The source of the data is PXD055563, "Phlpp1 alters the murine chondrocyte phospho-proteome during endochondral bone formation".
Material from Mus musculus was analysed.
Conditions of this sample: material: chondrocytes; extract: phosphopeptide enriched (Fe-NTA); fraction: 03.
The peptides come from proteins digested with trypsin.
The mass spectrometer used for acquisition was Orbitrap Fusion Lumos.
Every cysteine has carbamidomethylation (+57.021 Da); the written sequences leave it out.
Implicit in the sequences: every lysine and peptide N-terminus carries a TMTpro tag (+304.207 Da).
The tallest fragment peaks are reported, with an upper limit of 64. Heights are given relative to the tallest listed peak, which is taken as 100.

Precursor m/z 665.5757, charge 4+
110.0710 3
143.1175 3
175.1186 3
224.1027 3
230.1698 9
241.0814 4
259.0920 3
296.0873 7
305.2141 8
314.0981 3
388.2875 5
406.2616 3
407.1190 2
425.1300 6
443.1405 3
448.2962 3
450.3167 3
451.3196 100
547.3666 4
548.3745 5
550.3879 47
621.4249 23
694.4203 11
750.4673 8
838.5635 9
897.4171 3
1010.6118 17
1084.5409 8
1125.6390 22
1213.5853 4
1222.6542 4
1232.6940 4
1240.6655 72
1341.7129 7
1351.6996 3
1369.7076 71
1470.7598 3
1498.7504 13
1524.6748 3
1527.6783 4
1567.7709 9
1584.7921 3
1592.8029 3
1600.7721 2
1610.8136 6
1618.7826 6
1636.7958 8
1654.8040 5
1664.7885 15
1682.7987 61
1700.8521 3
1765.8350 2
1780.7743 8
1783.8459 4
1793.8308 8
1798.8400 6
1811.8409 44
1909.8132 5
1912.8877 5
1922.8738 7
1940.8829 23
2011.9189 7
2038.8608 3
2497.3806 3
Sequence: TKGDDDEES[+79.9663]DEEAVK [0.99]
Modifications: phosphorylation on S9
Formula: C89[13C]21H179N20[15N]6O46P
Precursor error: +0.2 ppm
Species: Mus musculus
Neutral mass: 2658.274 Da
Specificity: one end was not made by the enzyme
Order not shown by the fragments: S9-D10
Peak identities:
y1	451.3196
y2	550.3879
y3	621.4249
y4	750.4673
b1	406.2616
b2	838.5635
b3 2+	448.2962
b4	1010.6118
b5	1125.6390
b6	1240.6655
b7	1369.7076
b8	1498.7504
b10	1780.7743
b11	1909.8132
b12	2038.8608
b6-H2O	1222.6542
b7-H2O	1351.6996
b9-H3PO4	1567.7709
b10-H3PO4	1682.7987
b11-H3PO4	1811.8409
b12-H3PO4	1940.8829
b13-H3PO4	2011.9189
a7	1341.7129
a8	1470.7598
internal EE-H2O	241.0814
internal EE	259.0920
intact tag	305.2141